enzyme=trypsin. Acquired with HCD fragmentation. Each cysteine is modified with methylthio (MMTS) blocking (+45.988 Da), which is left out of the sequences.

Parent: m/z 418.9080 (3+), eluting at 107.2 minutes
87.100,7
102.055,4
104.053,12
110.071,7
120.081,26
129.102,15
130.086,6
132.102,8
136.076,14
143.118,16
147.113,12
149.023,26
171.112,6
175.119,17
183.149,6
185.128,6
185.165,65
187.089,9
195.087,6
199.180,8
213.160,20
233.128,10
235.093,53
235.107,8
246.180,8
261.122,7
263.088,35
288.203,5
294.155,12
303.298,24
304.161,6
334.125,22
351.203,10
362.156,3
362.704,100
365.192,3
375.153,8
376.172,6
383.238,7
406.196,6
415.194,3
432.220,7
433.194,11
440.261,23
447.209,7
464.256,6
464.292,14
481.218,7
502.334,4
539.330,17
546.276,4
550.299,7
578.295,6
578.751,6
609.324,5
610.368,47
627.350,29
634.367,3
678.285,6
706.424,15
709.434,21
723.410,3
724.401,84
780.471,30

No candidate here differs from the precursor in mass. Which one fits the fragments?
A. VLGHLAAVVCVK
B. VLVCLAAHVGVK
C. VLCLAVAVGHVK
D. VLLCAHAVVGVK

Option: C; peptide: VLCLAVAVGHVK. Ion types: b and y; matched: 3 for A, 5 for B, 11 for C and 6 for D.

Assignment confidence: 0.99
Assignments: 185.165 a2+ | 610.368 y6+ | 780.471 y8+ | 440.261 y4+ | 334.125 internal CLA | 709.434 y7+ | 213.160 b2+ | 539.330 y5+ | 129.102 y1-H2O+ | 147.113 y1+ | 294.155 internal VGH | 433.194 internal CLAV | 246.180 y2+ | 383.238 y3+ | 110.071 immonium H | 447.209 internal LCLA | 376.172 internal LCL | 130.086 y1-NH3+ | 546.276 b5+ | 365.192 internal AVGH | 362.156 b3+